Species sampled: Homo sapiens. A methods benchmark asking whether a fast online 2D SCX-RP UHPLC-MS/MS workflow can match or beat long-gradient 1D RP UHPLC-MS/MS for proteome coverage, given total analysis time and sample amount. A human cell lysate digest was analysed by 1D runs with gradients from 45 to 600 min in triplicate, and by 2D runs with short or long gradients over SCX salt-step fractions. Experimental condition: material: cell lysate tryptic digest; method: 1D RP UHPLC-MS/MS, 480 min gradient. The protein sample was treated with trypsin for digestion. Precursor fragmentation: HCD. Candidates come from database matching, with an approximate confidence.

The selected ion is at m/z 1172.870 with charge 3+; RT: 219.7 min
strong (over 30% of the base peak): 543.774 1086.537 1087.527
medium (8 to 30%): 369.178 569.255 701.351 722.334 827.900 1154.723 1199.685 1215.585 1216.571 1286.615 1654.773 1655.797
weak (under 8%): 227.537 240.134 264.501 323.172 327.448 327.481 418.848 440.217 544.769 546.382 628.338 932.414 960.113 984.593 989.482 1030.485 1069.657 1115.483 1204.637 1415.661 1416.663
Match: GTTEDDVLTGQVEEQC[Carbamidomethyl]VPAAEAEPPAVSETTER as its M+1 isotope (prob. 0.75); else GTTEDDVLTGQVEEQ[Deamidated]C[Carbamidomethyl]VPAAEAEPPAVSETTER (prob. 0.15)
The 1 Da shift has two readings: isotope or deamidation.
Source protein: Protein TASOR (TASOR, Q9UK61)
Residues: 987-1019
Precursor neutral mass: 3515.588 Da (M+1 peak)
Identified fragments, taking the likeliest candidate:
240.134	internal PAA
369.178	internal PAAE
543.774	y10++
569.255	internal PAAEAE
722.334	y6+
827.900	y16++
932.414	b9+
989.482	y9+
1086.537	y10+
1215.585	y11+
1216.571	b12+
1286.615	y12+
1415.661	y13+
1416.663	y13+ isotope
1654.773	y16+